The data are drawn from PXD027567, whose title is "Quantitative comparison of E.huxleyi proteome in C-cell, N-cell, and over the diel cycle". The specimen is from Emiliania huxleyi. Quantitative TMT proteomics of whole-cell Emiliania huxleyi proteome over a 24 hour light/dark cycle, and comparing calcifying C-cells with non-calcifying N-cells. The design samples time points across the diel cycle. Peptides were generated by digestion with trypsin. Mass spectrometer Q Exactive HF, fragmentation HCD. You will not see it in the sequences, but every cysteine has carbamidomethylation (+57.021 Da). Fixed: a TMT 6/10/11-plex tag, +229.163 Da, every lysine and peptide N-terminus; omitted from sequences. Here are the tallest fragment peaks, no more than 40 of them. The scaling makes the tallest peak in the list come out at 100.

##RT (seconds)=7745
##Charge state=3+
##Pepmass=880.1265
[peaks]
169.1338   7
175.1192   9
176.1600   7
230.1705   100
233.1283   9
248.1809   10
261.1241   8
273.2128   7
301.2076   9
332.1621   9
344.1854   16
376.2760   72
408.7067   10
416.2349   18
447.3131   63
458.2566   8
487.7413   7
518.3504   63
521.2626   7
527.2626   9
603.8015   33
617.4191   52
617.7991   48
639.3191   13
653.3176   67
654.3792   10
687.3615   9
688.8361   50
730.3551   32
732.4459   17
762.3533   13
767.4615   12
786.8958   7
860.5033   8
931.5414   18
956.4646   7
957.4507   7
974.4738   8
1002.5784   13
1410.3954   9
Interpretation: ADRDEASPYAAM(+15.99)LAAQDVAAK [secure, 99%]
PTMs: oxidation on M12
Elemental formula: C107[13C]8H186N28[15N]2O38S
Theoretical neutral mass: 2637.3474 Da
Mass error: +3.9 ppm
Intensity explained: 81%
Observed mass: 2637.358 Da
Order not fixed by the main ion series: R3-D4, A6-S7, P8-Y9
Assignments:
376.2760 y1
447.3131 y2
518.3504 y3
617.4191 y4
732.4459 y5
860.5033 y6
931.5414 y7
1002.5784 y8
301.2076 b1
416.2349 b2
687.3615 b4
344.1854 b4^2+
408.7067 b5^2+
974.4738 b7
487.7413 b7^2+
617.7991 b9^2+
653.3176 b10^2+
688.8361 b11^2+
762.3533 b12^2+
956.4646 b7-H2O
957.4507 b7-NH3
527.2626 b8-H2O^2+
273.2128 a1
233.1283 internal-PY-CO
261.1241 internal-PY
332.1621 internal-PYA
230.1705 tag ion